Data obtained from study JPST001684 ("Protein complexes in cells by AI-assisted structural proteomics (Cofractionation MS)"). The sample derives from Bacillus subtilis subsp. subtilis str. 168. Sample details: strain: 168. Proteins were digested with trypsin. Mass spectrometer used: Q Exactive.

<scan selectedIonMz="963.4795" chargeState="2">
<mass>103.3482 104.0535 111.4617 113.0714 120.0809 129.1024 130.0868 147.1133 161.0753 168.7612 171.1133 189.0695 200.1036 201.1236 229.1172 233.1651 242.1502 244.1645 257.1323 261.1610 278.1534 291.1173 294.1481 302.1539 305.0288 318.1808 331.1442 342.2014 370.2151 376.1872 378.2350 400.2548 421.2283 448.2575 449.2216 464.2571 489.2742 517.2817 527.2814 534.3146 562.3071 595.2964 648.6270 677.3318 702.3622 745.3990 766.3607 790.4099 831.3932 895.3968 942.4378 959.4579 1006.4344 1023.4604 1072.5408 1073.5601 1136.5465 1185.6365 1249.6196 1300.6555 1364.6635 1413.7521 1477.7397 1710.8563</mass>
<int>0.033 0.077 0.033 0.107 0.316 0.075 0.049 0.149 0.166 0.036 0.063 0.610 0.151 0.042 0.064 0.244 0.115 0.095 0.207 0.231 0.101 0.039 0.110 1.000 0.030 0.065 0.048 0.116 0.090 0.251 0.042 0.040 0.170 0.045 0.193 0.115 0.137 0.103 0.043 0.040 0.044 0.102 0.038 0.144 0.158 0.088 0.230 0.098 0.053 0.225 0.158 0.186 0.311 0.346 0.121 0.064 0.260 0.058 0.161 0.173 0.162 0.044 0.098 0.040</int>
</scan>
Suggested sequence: GMLFLDLIQEGNM(+15.99)GLMK
Conf.: 70%
Could also be: GMLFLDLIQEGNMGLM(+15.99)K 30%
Protein match: RNA polymerase sigma factor SigA (sigA, P06224)
Protein positions: 157-173
Protein's organism: Bacillus subtilis
Observed mass: 1924.944 Da
Peak identities (best match):
ion	m/z
y1	147.1133
y2	278.1534
y4	448.2575
y5	595.2964
y7	766.3607
y8	895.3968
y9	1023.4604
y10	1136.5465
y11	1249.6196
y12	1364.6635
y13	1477.7397
b2	189.0695
b3	302.1539
b4	449.2216
b5	562.3071
b6	677.3318
b7	790.4099
y1-H2O	129.1024
y1-NH3	130.0868
y7-CH4SO	702.3622
y9-CH4SO	959.4579
y9-NH3	1006.4344
y10-CH4SO	1072.5408
y11-CH4SO	1185.6365
y12-CH4SO	1300.6555
a2	161.0753
a4	421.2283
a5	534.3146
internal-GL	171.1133
internal-LD-CO	201.1236
internal-LD	229.1172
internal-LF-CO	233.1651
internal-IQ	242.1502
internal-LF	261.1610
internal-LDL	342.2014
internal-FLD	376.1872
internal-LFLD	489.2742
M immonium	104.0535
F immonium	120.0809